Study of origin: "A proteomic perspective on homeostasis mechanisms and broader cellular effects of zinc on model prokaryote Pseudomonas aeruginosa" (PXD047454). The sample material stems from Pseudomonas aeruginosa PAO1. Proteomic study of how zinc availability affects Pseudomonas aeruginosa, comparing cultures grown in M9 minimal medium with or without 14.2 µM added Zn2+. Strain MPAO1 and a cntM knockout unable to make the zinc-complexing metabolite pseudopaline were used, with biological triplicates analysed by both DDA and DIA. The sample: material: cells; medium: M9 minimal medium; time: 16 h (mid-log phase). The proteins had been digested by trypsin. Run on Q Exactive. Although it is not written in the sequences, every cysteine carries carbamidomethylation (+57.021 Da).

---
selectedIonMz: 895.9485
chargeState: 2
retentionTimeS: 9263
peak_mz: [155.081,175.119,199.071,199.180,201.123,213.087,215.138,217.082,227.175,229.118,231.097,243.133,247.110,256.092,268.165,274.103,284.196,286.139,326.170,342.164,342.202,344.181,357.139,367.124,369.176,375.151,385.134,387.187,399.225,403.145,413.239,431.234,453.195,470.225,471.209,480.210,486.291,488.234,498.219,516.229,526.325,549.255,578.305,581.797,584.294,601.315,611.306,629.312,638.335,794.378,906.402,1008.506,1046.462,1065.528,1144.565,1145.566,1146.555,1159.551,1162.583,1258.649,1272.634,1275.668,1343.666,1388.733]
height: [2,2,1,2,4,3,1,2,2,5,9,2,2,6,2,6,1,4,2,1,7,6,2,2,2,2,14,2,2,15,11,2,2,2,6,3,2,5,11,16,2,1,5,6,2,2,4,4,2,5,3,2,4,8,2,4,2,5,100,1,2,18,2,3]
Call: GDTEILPGLTSEFGQAR [high, 99%]
PTMs: none
Chemical formula: C77H123N21O28
Theoretical neutral mass: 1789.8846 Da
Precursor mass error: -1.2 ppm
Protein match: Phosphomethylpyrimidine synthase (thiC, Q9HUJ2)
Protein positions: 96-112
Protein's organism: Pseudomonas aeruginosa
Stretches of unproven order: G1-T3, L9-T10, S11-E12, G14-A16
Peak identities: y11 at 1162.583; y12 at 1275.668; b5 at 516.229; b4 at 403.145; b4-H2O at 385.134; b5-H2O at 498.219; int TE at 231.097; y10 at 1065.528; y11^2+ at 581.797; int TEI at 344.181; b3-H2O at 256.092; b3 at 274.103; a5 at 488.234; y5 at 578.305; y7 at 794.378; b6-H2O at 611.306; y11-NH3 at 1145.566; b6 at 629.312; int TE-H2O at 213.087; a6 at 601.315; y1 at 175.119; y11-H2O at 1144.565; y12^2+ at 638.335; y4 at 431.234; int TEI-H2O at 326.170; y9 at 1008.506; int LPG at 268.165; int DT at 217.082; a4 at 375.151; int IL at 227.175; int EI at 243.133; int IL-CO at 199.180; int PG at 155.081; int DT-H2O at 199.071; int LT at 215.138; y12-NH3 at 1258.649